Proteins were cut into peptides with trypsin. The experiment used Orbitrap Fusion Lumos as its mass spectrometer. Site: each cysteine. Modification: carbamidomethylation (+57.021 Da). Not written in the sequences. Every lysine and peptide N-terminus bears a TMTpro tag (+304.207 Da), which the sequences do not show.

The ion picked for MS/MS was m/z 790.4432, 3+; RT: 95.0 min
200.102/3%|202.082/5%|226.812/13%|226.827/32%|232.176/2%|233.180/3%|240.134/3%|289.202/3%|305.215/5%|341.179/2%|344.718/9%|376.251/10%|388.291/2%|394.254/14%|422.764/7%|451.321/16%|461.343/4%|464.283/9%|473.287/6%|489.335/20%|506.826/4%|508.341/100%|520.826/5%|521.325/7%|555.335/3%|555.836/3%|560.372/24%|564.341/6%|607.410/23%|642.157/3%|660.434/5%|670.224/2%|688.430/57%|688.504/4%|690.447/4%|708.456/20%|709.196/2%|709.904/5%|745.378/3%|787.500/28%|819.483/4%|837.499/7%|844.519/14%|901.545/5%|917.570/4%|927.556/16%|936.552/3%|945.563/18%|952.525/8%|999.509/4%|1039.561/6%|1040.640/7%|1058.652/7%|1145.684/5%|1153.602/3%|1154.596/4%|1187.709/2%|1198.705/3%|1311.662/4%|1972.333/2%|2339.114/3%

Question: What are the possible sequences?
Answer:
1) AIAQVGTISANSDETVGK: high

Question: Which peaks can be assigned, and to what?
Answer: 451.321 y1, 508.341 y2, 607.410 y3, 708.456 y4, 837.499 y5, 952.525 y6, 1039.561 y7, 1153.602 y8, 1311.662 y10, 376.251 b1, 489.335 b2, 560.372 b3, 688.430 b4, 787.500 b5, 844.519 b6, 945.563 b7, 1058.652 b8, 1145.684 b9, 690.447 y4-H2O, 819.483 y5-H2O, 927.556 b7-H2O, 1040.640 b8-H2O, 1198.705 b10-H2O, 461.343 a2, 660.434 a4, 917.570 a7, 200.102 internal-AQ, 202.082 internal-NS, 305.215 cleaved tag, 1154.596 y8 13C

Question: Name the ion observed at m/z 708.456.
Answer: Assignment for m/z 708.456: y4, i.e. the last 4 residues (TVGK), charge 1+.